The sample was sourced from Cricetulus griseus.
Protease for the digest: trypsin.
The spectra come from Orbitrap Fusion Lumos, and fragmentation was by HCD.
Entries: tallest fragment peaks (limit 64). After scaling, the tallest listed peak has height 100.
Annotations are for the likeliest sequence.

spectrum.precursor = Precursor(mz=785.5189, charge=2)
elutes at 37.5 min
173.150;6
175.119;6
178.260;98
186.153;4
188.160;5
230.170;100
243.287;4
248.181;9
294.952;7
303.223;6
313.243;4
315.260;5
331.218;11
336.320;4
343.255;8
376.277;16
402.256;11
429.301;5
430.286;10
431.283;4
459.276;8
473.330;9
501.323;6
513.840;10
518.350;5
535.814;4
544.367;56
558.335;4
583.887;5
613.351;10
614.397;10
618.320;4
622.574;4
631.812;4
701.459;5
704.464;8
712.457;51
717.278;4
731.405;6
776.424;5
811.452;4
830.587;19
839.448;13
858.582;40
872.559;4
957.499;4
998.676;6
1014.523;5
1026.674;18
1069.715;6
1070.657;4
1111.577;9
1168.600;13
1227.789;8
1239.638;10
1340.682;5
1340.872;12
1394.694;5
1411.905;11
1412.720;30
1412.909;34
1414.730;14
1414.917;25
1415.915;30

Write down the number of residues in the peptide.
9 residues.

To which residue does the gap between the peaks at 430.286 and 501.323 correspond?
The match is alanine (A): gap 71.037, residue mass 71.037.

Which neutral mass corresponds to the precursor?
Take the m/z, subtract 1.00728, multiply what remains by 2, and you get 1569.023 Da.

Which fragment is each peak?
{"230.170": "cleaved tag", "315.260": "a1", "343.255": "b1", "376.277": "y1", "429.301": "y2-H2O", "430.286": "b2", "473.330": "a3", "501.323": "b3", "513.840": "b6++", "544.367": "y3", "614.397": "y8++", "712.457": "y5", "830.587": "a4", "858.582": "b4", "998.676": "a6", "1026.674": "b6", "1069.715": "y6", "1227.789": "y8"}

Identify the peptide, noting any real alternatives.
1. (tmt)-LSAK(tmt)PAPAK(tmt) (98%)